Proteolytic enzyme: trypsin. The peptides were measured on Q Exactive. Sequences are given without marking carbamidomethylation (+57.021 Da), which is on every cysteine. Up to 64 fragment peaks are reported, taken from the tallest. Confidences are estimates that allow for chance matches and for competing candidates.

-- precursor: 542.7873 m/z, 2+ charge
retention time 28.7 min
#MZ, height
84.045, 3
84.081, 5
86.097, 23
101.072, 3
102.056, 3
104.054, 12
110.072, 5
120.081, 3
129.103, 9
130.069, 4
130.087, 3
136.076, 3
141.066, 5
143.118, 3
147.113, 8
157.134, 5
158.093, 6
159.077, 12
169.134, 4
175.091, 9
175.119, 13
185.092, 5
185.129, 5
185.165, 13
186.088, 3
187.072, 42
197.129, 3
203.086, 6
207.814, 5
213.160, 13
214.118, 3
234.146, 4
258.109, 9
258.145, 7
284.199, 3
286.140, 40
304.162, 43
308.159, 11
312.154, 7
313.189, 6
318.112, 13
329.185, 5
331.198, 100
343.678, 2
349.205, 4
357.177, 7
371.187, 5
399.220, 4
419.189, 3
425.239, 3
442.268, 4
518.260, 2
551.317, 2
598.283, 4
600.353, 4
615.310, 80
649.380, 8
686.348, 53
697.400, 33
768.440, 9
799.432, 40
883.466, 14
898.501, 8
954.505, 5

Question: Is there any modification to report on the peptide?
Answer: Modifications to report: none.

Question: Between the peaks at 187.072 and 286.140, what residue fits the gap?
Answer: The separation is 99.068, consistent with valine (V) at residue mass 99.068.

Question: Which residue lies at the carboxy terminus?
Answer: R = arginine.

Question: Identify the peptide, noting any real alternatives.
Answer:
#1 GEVLAPVDER	99%

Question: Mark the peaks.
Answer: 175.12 is y1, 304.16 is y2, 419.19 is y3, 518.26 is y4, 615.31 is y5, 308.16 is y5++, 686.35 is y6, 343.68 is y6++, 799.43 is y7, 898.50 is y8, 187.07 is b2, 286.14 is b3, 399.22 is b4, 158.09 is y1-NH3, 598.28 is y5-NH3, 159.08 is a2, 258.15 is a3, 157.13 is int. LA-CO, 169.13 is int. PV-CO, 185.13 is int. LA, 185.17 is int. VL-CO, 197.13 is int. PV, 213.16 is int. VL, 284.20 is int. VLA, 312.15 is int. PVD, 84.05 is immonium E-H2O, 86.10 is immonium L/I, 102.06 is immonium E

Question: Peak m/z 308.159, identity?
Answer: You are looking at y5++ at m/z 308.159, which corresponds to the last 5 residues (PVDER), charge 2+.

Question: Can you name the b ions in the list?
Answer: b2, b3 and b4.

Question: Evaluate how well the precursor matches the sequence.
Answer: Calculated m/z: 542.7853; error: +3.7 ppm.

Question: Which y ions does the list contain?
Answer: y1, y2, y3, y4, y5, y6, y7 and y8.